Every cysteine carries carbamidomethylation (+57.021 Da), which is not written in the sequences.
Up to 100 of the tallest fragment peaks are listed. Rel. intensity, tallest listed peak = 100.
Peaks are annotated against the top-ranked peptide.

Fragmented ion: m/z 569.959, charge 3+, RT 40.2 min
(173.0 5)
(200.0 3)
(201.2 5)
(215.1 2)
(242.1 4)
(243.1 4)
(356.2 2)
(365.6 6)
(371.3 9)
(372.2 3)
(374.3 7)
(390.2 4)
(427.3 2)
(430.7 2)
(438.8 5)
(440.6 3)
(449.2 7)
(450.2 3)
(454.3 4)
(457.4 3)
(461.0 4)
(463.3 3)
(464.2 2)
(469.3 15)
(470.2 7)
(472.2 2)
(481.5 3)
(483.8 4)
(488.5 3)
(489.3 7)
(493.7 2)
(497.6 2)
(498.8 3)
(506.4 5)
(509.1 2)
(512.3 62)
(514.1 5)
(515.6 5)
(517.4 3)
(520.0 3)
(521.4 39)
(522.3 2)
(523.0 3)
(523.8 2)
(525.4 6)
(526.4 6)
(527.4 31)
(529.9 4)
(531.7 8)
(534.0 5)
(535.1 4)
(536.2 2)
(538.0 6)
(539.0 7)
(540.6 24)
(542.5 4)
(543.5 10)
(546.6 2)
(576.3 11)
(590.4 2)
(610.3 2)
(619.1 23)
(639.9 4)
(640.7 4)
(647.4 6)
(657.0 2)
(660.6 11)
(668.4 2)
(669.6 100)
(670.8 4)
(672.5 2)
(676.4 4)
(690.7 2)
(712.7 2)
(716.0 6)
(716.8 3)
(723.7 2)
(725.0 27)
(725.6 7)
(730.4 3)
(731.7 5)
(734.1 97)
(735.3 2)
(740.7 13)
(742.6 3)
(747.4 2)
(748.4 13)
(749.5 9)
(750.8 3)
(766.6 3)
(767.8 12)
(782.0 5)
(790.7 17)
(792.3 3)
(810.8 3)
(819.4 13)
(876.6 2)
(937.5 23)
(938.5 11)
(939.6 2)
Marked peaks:
mz,ion
374.3,y3 +QAR
489.3,y4 +D
576.3,y5 +S
647.4,y6 +A
748.4,y7 +T
876.6,y8 +K
512.3,y9(2+) +F
619.1,y11(2+) +VN
669.6,y12(2+) +T
734.1,y13(2+) +E
790.7,y14(2+) +L
527.4,y14(3+)
242.1,b3 +AGL
371.3,b4 +E
767.8,b15(2+)
660.6,y12-H2O(2+)
725.0,y13-H2O(2+)
521.4,y14-H2O(3+)
372.2,b4 isotope
Proposed peptides: {"AGLETVNFKTASDQAR": 0.99}
Theoretical neutral mass: 1706.8588 Da
Explained intensity: 56%
Protein: Ovalbumin-related protein X (SERPINB14C) (OVALX, A0A8V0YAS0)
Protein's organism: Gallus gallus
Measured neutral mass: 1706.855 Da

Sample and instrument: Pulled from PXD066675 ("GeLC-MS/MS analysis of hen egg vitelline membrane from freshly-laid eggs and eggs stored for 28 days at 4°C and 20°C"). Species: Gallus gallus. Proteins were proteolysed with trypsin. The instrument in this experiment was LTQ Orbitrap Velos. Fragment m/z values are accurate only to about 0.5.